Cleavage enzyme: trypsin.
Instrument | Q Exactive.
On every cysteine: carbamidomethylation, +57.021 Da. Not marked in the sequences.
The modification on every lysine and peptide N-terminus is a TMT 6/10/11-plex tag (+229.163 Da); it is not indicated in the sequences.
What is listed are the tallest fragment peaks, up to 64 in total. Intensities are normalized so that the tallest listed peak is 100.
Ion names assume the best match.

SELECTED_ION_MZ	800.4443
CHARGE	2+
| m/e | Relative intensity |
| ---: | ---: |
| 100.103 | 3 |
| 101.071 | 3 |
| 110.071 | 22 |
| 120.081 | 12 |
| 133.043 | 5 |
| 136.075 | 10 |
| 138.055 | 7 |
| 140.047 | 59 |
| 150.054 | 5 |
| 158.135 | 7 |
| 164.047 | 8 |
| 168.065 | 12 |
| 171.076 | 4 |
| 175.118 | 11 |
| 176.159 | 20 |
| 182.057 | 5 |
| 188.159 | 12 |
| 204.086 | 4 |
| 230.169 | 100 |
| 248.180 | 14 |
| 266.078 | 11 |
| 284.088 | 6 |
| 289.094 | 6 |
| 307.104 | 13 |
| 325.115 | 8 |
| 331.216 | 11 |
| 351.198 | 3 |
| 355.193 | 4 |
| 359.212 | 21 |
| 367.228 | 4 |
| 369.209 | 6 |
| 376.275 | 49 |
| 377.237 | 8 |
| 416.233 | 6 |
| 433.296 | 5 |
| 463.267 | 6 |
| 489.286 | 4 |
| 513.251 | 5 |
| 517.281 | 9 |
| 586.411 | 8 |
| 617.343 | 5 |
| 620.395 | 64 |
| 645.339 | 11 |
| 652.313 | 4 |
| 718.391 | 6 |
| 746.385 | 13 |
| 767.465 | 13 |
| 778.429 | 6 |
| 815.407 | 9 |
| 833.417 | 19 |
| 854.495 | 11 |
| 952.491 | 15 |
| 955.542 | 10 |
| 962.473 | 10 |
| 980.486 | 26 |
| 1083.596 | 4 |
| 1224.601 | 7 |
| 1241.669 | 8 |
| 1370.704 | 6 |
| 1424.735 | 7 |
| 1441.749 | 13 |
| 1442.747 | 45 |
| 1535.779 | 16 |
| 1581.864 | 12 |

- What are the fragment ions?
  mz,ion
376.275,y1 +K
620.395,y3 +PF
767.465,y4 +F
854.495,y5 +S
955.542,y6 +T
1083.596,y7 +Q
1241.669,y9 +GT
359.212,b1 +E
416.233,b2 +G
517.281,b3 +T
645.339,b4 +Q
746.385,b5 +T
833.417,b6 +S
980.486,b7 +F
1224.601,b9 +PF
815.407,b6-H2O
962.473,b7-H2O
331.216,a1
489.286,a3
617.343,a4
718.391,a5
952.491,a7
101.071,imm(Q)
120.081,imm(F)
230.169,intact tag

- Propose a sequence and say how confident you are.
  EGTQTSFPFK 99%

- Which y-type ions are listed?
  y1, y3, y4, y5, y6, y7 and y9.

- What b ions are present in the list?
  b1, b2, b3, b4, b5, b6, b7 and b9.